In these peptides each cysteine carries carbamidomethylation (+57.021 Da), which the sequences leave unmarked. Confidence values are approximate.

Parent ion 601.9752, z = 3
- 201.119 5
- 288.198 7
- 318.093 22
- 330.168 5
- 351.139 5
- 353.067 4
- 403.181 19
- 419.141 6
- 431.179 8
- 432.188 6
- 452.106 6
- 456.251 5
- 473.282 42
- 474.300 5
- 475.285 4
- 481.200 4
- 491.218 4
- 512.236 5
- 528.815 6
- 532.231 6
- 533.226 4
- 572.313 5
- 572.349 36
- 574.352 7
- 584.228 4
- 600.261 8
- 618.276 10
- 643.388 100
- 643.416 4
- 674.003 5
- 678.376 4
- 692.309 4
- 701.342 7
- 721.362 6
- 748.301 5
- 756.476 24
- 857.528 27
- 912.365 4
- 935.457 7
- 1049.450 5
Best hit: SDDITSEAQTIAVGQLR - high
Modified residues: none
Molecular formula: C74H126N22O30
Precursor mass error: +1.5 ppm
Explained intensity: 70%
Cleavages seen: 10 of 16
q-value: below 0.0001
Species: Brucella abortus
Observed mass: 1802.904 Da
Stretches of unproven order: S1-D3, S6-E7, A8-Q9, G14-Q15, L16-R17
Fragment ions: {"288.198": "y_2+", "318.093": "b_3+", "330.168": "internal-DIT", "403.181": "a_4+", "431.179": "b_4+", "456.251": "y_4-NH3+", "473.282": "y_4+", "528.815": "y_10++", "532.231": "b_5+", "572.349": "y_5+", "643.388": "y_6+", "678.376": "y_13-H2O++", "748.301": "b_7+", "756.476": "y_7+", "857.528": "y_8+"}

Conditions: The sample analysed here came from Brucella abortus. Cells lysed with DDM buffer and sonicated; avidin blocking; MpcA-StrepTag affinity purification on MagStrep XT beads; FASP tryptic digestion; LC-MS/MS on a timsTOF Pro. The sample: material: cell lysate; extract: Strep-tag affinity pull-down of MpcA (MagStrep XT beads). Digestion enzyme: trypsin. Which instrument? timsTOF Pro.